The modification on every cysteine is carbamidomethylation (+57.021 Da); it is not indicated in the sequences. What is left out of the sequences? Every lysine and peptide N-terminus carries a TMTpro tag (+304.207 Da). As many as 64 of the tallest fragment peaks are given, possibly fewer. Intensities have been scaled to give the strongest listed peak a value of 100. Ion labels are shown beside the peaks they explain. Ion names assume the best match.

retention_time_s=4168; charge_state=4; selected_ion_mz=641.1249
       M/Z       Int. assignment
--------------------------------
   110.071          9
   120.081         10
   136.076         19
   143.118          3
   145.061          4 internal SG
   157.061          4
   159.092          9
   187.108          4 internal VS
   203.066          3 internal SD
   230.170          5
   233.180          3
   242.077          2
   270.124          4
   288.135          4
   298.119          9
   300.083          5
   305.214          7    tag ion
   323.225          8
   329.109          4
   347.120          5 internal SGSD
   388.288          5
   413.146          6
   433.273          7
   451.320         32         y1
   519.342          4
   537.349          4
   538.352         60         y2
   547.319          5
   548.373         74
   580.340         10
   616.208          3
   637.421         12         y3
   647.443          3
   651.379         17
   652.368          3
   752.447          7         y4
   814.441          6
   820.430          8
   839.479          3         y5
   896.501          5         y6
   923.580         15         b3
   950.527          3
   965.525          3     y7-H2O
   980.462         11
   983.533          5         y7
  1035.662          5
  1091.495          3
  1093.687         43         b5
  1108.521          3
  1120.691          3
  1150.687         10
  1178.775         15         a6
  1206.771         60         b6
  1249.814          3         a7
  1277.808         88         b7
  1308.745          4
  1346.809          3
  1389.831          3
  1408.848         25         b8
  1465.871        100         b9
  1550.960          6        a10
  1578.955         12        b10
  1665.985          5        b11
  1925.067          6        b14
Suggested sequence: KADIGIAMGISGSDVSK (confidence 99%)
Formula: C93[13C]21H196N22[15N]6O34S
Monoisotopic mass: 2560.4716 Da
From protein: Sodium/potassium-transporting ATPase subunit alpha-2 (Atp1a2, P06686)
Taxon: Rattus norvegicus

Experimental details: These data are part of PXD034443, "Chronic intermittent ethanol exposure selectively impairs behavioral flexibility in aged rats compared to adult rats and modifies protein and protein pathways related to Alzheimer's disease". The biological source of the sample is Rattus norvegicus. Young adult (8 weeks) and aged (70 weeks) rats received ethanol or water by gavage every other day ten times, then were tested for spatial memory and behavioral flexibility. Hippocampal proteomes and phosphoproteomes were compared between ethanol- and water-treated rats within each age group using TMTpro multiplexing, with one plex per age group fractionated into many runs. Sample conditions: material: hippocampus; time: aged (70 weeks old at start); tmt mix: ethanol gavage and water gavage rats; fraction: 12. Enzyme used for proteolysis: trypsin. The mass spectrometer was Q Exactive HF.